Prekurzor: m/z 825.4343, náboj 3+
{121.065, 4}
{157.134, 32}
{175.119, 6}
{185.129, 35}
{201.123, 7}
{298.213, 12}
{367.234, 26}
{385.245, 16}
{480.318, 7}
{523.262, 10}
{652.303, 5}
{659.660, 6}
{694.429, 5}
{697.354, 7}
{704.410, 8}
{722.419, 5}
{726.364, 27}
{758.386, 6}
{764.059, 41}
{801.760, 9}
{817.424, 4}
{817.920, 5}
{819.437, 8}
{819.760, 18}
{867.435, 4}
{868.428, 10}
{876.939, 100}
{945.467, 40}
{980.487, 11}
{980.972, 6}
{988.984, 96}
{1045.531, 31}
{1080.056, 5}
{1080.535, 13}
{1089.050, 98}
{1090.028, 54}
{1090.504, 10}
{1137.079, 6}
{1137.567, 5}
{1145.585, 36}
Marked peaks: a2 at 157.134; y1 at 175.119; b2 at 185.129; internal IS at 201.123; b3 at 298.213; b4-18 at 367.234; b4 at 385.245; b5-18 at 480.318; y4 at 523.262; y5 at 652.303; a7 at 694.429; b7-18 at 704.410; b7 at 722.419; y18^3 at 726.364; y19^3 at 764.059; parent-17^3 at 819.760; y7 at 867.435; y14-17^2 at 868.428; y14^2 at 876.939; y15^2 at 945.467; y16^2 at 988.984; y17^2 at 1045.531; y18-17^2 at 1080.535; y18^2 at 1089.050; y19-17^2 at 1137.079; y19^2 at 1145.585
Leading candidate: ALISISHPNFREELSKEAYNR [very strong]
Modifications: none | Elemental formula: C109H172N32O34 | Calculated monoisotopic mass: 2473.2714 Da | Precursor mass error: +3.9 ppm | Share of listed intensity explained: 83% | Backbone bonds with an ion: 10 of 20 | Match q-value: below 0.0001 | Protein: Acetyl-CoA hydrolase/transferase (Celly_2056, F0REA3) | Residues: 399-419 | Observed mass: 2473.281 Da | Stretches of unproven order: A1-L2, P8-L14, S15-K16, A18-N20

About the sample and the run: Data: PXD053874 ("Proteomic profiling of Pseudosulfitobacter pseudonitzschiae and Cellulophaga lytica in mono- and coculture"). Species in the dataset: Cellulophaga lytica and Pseudosulfitobacter pseudonitzschiae. Experimental condition: material: cells from agar colonies; medium: RMAR agar (1.2% agar). Proteins were digested with trypsin. These are HCD spectra acquired on Orbitrap Exploris 480.